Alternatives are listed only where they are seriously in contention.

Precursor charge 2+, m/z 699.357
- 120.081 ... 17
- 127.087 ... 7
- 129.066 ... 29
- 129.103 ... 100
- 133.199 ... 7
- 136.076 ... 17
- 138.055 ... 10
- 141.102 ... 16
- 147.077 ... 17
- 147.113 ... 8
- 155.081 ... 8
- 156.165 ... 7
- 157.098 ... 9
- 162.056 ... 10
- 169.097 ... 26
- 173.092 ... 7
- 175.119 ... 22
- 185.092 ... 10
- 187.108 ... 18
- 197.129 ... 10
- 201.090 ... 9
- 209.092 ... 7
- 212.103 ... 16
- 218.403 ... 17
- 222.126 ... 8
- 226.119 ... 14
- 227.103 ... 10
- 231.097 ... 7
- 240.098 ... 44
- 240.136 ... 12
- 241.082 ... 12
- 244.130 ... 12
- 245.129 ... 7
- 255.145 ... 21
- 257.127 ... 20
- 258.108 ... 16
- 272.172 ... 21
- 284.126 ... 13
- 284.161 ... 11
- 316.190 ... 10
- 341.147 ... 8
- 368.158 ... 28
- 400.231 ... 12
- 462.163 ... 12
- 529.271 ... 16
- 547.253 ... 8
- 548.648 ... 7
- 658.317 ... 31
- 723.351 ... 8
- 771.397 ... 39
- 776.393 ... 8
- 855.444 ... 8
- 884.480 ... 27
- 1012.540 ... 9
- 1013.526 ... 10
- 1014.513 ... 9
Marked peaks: y1+ = 175.119, y2+ = 272.172, y3+ = 400.231, y4+ = 529.271, y5+ = 658.317, y6+ = 771.397, y7+ = 884.480, y8+ = 1012.540, b2+ = 258.108, y2-NH3+ = 255.145, b2-H2O+ = 240.098, b2-NH3+ = 241.082, b3-H2O+ = 368.158
Possible sequences:
1. EQQQLLEEQPR	very high
Elemental formula: C58H96N18O22
Explained intensity: 34%
Backbone bonds with an ion: 9 of 10
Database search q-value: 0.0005
Protein: SNARE domain protein (ALT_5194, A0AAN5YTD5)
Location: 156-166
Specificity: one end was not made by the enzyme

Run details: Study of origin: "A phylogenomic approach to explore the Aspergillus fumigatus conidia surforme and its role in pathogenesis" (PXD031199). The sample: material: conidial surface peptides (trypsin shaving); medium: potato dextrose agar. The sample was digested using trypsin. The spectra were recorded on Q Exactive HF.